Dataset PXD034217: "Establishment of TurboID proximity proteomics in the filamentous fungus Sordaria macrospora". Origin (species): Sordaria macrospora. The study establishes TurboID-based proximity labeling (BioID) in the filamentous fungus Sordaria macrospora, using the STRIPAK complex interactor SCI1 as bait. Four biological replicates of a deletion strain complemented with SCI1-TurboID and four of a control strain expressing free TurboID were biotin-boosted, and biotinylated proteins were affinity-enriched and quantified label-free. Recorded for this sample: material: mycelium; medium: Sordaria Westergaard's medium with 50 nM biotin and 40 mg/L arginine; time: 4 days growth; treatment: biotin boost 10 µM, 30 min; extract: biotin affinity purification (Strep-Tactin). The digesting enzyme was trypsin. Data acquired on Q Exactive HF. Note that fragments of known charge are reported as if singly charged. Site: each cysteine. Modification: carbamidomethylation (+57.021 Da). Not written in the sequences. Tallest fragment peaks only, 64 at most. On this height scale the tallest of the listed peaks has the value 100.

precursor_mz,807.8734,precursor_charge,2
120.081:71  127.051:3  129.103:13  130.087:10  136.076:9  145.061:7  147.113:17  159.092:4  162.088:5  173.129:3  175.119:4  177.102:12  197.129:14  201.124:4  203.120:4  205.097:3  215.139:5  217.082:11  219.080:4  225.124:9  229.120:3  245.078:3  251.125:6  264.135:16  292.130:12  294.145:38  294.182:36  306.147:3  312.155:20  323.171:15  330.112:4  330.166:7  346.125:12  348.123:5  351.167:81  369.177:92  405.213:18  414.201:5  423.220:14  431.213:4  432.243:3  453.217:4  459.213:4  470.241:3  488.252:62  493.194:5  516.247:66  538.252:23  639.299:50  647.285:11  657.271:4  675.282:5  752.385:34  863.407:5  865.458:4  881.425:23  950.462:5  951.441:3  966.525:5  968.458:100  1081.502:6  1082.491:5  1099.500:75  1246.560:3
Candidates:
* [Gln->pyro-Glu]-QISGFMSEITDEFK: 0.99
Chemical formula: C72H107N15O25S; Monoisotopic mass: 1613.7283 Da; Error: +2.4 ppm; Share of listed intensity explained: 90%; Cleavages seen: 12 of 13; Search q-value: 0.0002; Observed mass: 1613.732 Da; Order not shown by the fragments: Q1-I2
Peak assignments: imm. F 120.081, int. SG-H2O 127.051, y1-H2O 129.103, y1-NH3 130.087, int. SG 145.061, y1 147.113, int. IS-CO 173.129, int. GF-CO 177.102, a2 197.129, int. IS 201.124, int. GF 205.097, int. IT 215.139, int. SE 217.082, int. MS 219.080, b2 225.124, int. DE 245.078, int. SGF 292.130, b3-H2O 294.145, y2 294.182, b3 312.155, int. MSE-H2O 330.112, int. SEI 330.166, int. TDE 346.125, int. MSE 348.123, b4-H2O 351.167, b4 369.177, y3-H2O 405.213, y3 423.220, int. SEIT 431.213, int. EITD 459.213, a5 488.252, int. TDEF 493.194, b5 516.247, y4 538.252, y5 639.299, b6 647.285, y6 752.385, y7-H2O 863.407, y7 881.425, y8-NH3 951.441, y8 968.458, y9 1099.500, y10 1246.560